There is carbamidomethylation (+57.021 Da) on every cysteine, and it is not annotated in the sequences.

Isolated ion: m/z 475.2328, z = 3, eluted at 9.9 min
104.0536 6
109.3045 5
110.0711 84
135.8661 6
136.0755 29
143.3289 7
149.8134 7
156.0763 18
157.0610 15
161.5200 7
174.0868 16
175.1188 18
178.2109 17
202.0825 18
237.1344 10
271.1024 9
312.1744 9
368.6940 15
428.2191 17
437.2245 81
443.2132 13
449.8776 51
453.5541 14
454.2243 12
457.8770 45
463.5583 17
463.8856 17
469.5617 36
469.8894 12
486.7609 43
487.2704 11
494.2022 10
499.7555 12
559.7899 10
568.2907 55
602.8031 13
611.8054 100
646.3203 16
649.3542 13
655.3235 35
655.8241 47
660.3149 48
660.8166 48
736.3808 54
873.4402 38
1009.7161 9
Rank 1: NSSYVHSSLHRH (prob. 99%)
Mods: none
Elemental formula: C60H90N22O19
Calculated monoisotopic mass: 1422.6753 Da
Mass error: +0.9 ppm
Backbone bonds with an ion: 9 of 11
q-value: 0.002
Specificity: one end was not made by the enzyme
Order not shown by the fragments: S8-H10
Ion assignments:
104.0536 6 n/a
109.3045 5 n/a
110.0711 84 imm H
135.8661 6 n/a
136.0755 29 imm Y
143.3289 7 n/a
149.8134 7 n/a
156.0763 18 y1
157.0610 15 n/a
161.5200 7 n/a
174.0868 16 a2
175.1188 18 n/a
178.2109 17 n/a
202.0825 18 b2
237.1344 10 VH internal
271.1024 9 b3-H2O
312.1744 9 y2
368.6940 15 y6^2+
428.2191 17 y7-H2O^2+
437.2245 81 y7^2+
443.2132 13 n/a
449.8776 51 n/a
453.5541 14 n/a
454.2243 12 n/a
457.8770 45 n/a
463.5583 17 n/a
463.8856 17 n/a
469.5617 36 precursor-NH3^3+
469.8894 12 precursor-NH3^3+ isotope
486.7609 43 y8^2+
487.2704 11 y8^2+ isotope
494.2022 10 n/a
499.7555 12 n/a
559.7899 10 n/a
568.2907 55 y9^2+
602.8031 13 y10-H2O^2+
611.8054 100 y10^2+
646.3203 16 y11-H2O^2+
649.3542 13 y5
655.3235 35 y11^2+
655.8241 47 y11^2+ isotope
660.3149 48 n/a
660.8166 48 n/a
736.3808 54 y6
873.4402 38 y7
1009.7161 9 n/a

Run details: Sample details: run type: standard; material: synthetic tryptic peptide pool. Run on Orbitrap Fusion ETD, fragmented with HCD. No biological sample was used; the peptides were synthesised.